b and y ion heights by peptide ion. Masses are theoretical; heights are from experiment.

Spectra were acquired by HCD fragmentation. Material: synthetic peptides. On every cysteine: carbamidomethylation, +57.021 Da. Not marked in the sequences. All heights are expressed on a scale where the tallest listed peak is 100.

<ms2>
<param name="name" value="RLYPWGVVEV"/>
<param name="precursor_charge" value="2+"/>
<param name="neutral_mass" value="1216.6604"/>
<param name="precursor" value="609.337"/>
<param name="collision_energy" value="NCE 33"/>
<m_z>118.086 247.129 270.192 346.197 358.698 387.208 433.256 436.742 716.388 773.409 872.478 971.546 1100.589</m_z>
<relInt>11.4 7.1 1.7 4.8 2.4 4.2 15.1 3.5 8.7 83.5 100.0 41.7 18.0</relInt>
<label>"y1" "y2" "b2" "y3" "b5^2" "b6^2" "b3" "b7^2" "b5" "b6" "b7" "b8" "b9"</label>
</ms2>

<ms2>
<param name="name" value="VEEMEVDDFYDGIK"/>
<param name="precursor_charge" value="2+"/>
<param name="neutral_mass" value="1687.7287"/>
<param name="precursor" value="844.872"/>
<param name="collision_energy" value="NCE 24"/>
<m_z>229.118 317.218 358.161 595.309 972.431 1071.499 1200.542 1331.582 1460.625</m_z>
<relInt>47.4 23.0 49.1 21.6 80.8 58.7 100.0 28.4 55.1</relInt>
<label>"b2" "y3" "b3" "y5" "y8" "y9" "y10" "y11" "y12"</label>
</ms2>

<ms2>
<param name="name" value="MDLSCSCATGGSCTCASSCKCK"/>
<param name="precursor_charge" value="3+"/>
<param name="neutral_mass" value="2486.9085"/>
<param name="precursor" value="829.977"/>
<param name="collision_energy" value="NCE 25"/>
<m_z>247.075 360.159 447.191 703.270 731.781 769.333 782.305 817.823 897.838 941.354 1021.370 1064.886 1121.428 1178.941 1261.479 1462.554</m_z>
<relInt>38.1 17.8 12.0 13.5 18.4 8.5 35.8 32.2 41.9 71.5 69.9 100.0 18.8 29.7 8.0 10.6</relInt>
<label>"b2" "b3" "b4" "y12^2" "y13^2" "y6" "y14^2" "y15^2" "y16^2" "y17^2" "y18^2" "y19^2" "y20^2" "y21^2" "y10" "y13"</label>
</ms2>

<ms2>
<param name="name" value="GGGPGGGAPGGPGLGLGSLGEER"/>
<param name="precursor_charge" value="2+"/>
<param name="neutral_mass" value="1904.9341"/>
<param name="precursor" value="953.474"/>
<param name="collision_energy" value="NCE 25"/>
<m_z>175.119 269.124 304.162 326.146 383.167 433.204 440.189 490.226 511.226 592.817 603.310 608.279 621.328 665.300 690.342 698.365 722.322 733.884 747.363 762.394 790.905 819.374 860.447 867.942 876.396 896.453 917.469 924.964 989.480 1030.553 1046.501 1087.574 1159.585 1184.627 1216.607 1241.648 1298.670 1303.639 1395.723 1416.723 1466.760 1523.781 1580.803 1602.787 1637.824 1731.830</m_z>
<relInt>6.5 4.0 8.5 6.3 9.0 2.6 7.8 17.0 68.9 1.3 5.5 4.6 0.9 6.4 5.7 33.6 15.1 7.4 20.8 2.6 2.1 1.3 5.2 25.5 2.3 17.8 27.5 1.7 11.0 2.6 2.5 2.5 5.9 20.1 1.5 8.7 5.5 2.5 100.0 2.2 4.9 4.8 2.2 0.9 1.3 0.5</relInt>
<label>"y1" "b4" "y2" "b5" "b6" "y3" "b7" "y4" "b8" "y12^2" "y5" "b9" "y13^2" "b10" "y6" "y15^2" "b11" "y16^2" "y7" "y17^2" "y18^2" "b12" "y8" "y20^2" "b13" "y21^2" "y9" "y22^2" "b14" "y10" "b15" "y11" "b16" "y12" "b17" "y13" "y14" "b18" "y15" "b19" "y16" "y17" "y18" "b21" "y19" "b22"</label>
</ms2>

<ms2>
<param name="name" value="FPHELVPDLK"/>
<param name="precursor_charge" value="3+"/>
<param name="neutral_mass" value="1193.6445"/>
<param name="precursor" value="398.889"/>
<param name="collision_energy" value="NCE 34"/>
<m_z>147.113 236.642 256.119 260.197 312.661 375.224 382.187 472.277 475.769 511.230 524.295 571.345 624.314 684.429 723.382 813.472</m_z>
<relInt>45.6 29.7 5.9 100.0 3.0 23.3 12.9 98.6 10.2 37.0 3.8 7.1 37.7 3.4 4.5 5.6</relInt>
<label>"y1" "y4^2" "b4^2" "y2" "b5^2" "y3" "b3" "y4" "y8^2" "b4" "y9^2" "y5" "b5" "y6" "b6" "y7"</label>
</ms2>

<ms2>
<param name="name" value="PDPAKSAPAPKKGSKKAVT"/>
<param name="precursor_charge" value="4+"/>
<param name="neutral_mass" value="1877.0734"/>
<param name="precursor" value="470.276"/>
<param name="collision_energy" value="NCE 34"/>
<m_z>120.066 213.087 219.134 255.140 298.656 310.140 334.174 345.711 348.557 381.177 382.701 396.896 404.587 409.758 418.219 418.266 428.266 457.277 473.806 499.975 509.272 522.332 523.654 546.361 553.990 556.005 557.851 587.012 594.348 596.304 606.377 623.351 633.393 641.896 685.412 690.414 749.459 784.978 818.509 835.431 946.604 1043.657 1114.694 1211.747</m_z>
<relInt>28.4 100.0 10.0 3.5 5.1 11.4 13.8 3.0 1.2 19.9 2.5 0.7 29.7 9.4 1.2 7.5 4.2 1.2 5.9 4.9 8.2 85.4 4.0 2.5 1.2 54.1 16.9 2.2 10.2 2.3 54.8 9.3 2.9 10.4 22.5 24.7 10.9 6.9 14.0 1.3 3.2 7.9 1.6 1.9</relInt>
<label>"y1" "b2" "y2" "b5^2" "b6^2" "b3" "b7^2" "y7^2" "y10^3" "b4" "b8^2" "b12^3" "y12^3" "y8^2" "b9^2" "y4" "y13^3" "y14^3" "y9^2" "y15^3" "b5" "y10^2" "y16^3" "y5" "b17^3" "y17^3" "y11^2" "b18^3" "y18^3" "b6" "y12^2" "b13^2" "y6" "y13^2" "y14^2" "y7" "y15^2" "y16^2" "y8" "b9" "y9" "y10" "y11" "y12"</label>
</ms2>

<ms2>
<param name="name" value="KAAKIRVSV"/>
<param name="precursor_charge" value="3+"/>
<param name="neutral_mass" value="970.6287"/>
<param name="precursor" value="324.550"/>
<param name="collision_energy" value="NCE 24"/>
<m_z>118.086 200.139 205.118 256.681 271.176 287.190 334.732 351.237 384.266 386.756 399.271 422.274 427.782 460.288 573.372 701.467 772.504</m_z>
<relInt>20.1 6.7 11.8 0.8 6.4 2.0 7.3 17.2 4.8 20.4 20.3 100.0 23.1 23.7 22.8 7.7 1.2</relInt>
<label>"y1" "b2" "y2" "b5^2" "b3" "y5^2" "b6^2" "y6^2" "b7^2" "y7^2" "b4" "y8^2" "b8^2" "y4" "y5" "y6" "y7"</label>
</ms2>

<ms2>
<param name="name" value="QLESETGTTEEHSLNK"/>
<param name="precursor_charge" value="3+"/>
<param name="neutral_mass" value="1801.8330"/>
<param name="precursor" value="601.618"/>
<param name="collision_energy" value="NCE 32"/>
<m_z>131.081 147.113 242.150 261.156 299.669 364.190 371.193 374.240 428.712 461.272 479.235 529.759 558.270 598.331 608.794 673.315 716.831 727.373 745.336 781.352 828.871 837.894 856.416 957.464 1058.511 1115.533 1216.580 1345.623 1432.655</m_z>
<relInt>6.4 31.4 24.8 40.2 10.7 6.4 8.4 14.1 8.3 47.5 35.4 25.0 64.5 46.0 100.0 24.1 56.5 41.7 4.2 29.5 3.9 3.4 38.7 50.7 21.0 31.2 22.1 1.9 2.1</relInt>
<label>"y2^2" "y1" "b2" "y2" "y5^2" "y6^2" "b3" "y3" "y7^2" "y4" "y8^2" "y9^2" "y10^2" "y5" "y11^2" "y12^2" "y13^2" "y6" "b7" "y14^2" "b15^2" "y15^2" "y7" "y8" "y9" "y10" "y11" "y12" "y13"</label>
</ms2>

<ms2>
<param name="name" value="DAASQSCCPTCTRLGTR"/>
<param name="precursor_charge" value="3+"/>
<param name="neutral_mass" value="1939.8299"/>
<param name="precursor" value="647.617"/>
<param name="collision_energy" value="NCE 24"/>
<m_z>175.119 187.071 258.108 333.188 345.140 432.229 473.199 482.753 531.280 560.231 611.295 691.310 720.262 734.826 798.856 842.372 877.890</m_z>
<relInt>1.5 32.5 24.7 1.2 10.0 1.3 4.2 1.1 17.4 3.3 21.3 33.6 1.2 100.0 46.9 75.6 30.1</relInt>
<label>"y1" "b2" "b3" "y3" "b4" "y7^2" "b5" "y8^2" "y9^2" "b6" "y10^2" "y11^2" "b7" "y12^2" "y13^2" "y14^2" "y15^2"</label>
</ms2>